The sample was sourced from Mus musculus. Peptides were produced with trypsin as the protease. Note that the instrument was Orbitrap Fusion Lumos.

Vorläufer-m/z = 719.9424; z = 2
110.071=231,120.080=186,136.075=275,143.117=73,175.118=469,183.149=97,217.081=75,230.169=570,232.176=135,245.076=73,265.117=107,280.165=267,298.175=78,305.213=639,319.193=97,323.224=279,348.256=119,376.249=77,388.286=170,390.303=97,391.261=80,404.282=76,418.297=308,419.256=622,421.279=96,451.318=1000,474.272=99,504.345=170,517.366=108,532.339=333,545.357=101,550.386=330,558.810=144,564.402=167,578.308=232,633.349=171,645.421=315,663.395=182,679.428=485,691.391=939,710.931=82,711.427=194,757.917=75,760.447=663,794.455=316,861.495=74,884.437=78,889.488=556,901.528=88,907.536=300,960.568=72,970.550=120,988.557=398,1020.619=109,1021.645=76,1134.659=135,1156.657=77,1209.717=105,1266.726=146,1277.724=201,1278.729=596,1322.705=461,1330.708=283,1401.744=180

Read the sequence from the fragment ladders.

The precursor at m/z 719.9424 with charge 2+ has a neutral mass of 1437.870 Da.

The y-ion series, read from the C-terminus, with a start of 19.018 (water plus a proton):
y1 451.318: +432.300 = K(+304.21)
y2 550.386: +99.068 = V
y3 679.428: +129.042 = E
y4 794.455: +115.027 = D
y5 907.536: +113.081 = L/I
y6 1020.619: +113.083 = L/I
MH+ exceeds the last y ion by 418.26, corresponding to N with the terminal +304.21

b series, reading in from the N-terminus, initial value a proton (1.007):
b1 419.256: +418.249 = N with the terminal +304.21
b2 532.339: +113.083 = L/I
b3 645.421: +113.082 = L/I
b4 760.447: +115.026 = D
b5 889.488: +129.041 = E
b6 988.557: +99.069 = V
How far from the last b ion to MH+ minus water? 432.31 = K(+304.21)

matched_peptide = [TMTpro]-NILDEVK[TMTpro]; calculated_mass = 1437.869 Da. The mass differences alone cannot distinguish L from I.

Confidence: 0.99
Peaks accounted for: y1+ at 451.32, b4+ at 760.45, tag ion at 305.21, b1+ at 419.26, b5+ at 889.49, y3+ at 679.43, b6+ at 988.56, b2+ at 532.34, y2+ at 550.39, y4+ at 794.46, b3+ at 645.42, y5+ at 907.54, p-NH3++ at 711.43, a2+ at 504.35, b6-H2O+ at 970.55, y6+ at 1020.62, p-H2O++ at 710.93, a1+ at 391.26, a5+ at 861.50, a6+ at 960.57